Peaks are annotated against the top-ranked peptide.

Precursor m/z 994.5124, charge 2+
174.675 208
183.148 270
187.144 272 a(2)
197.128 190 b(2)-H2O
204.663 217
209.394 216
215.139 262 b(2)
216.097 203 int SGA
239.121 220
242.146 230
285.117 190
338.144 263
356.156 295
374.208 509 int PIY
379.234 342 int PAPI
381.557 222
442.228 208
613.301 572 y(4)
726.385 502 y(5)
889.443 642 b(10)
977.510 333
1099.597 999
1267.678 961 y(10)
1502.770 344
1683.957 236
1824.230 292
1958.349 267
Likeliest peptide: LTGSGASFPAPIYLTW[Dioxidation]FK
Estimated confidence: possible

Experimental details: Digestion: trypsin. The mass spectrometer used was Q Exactive, with HCD as the fragmentation method.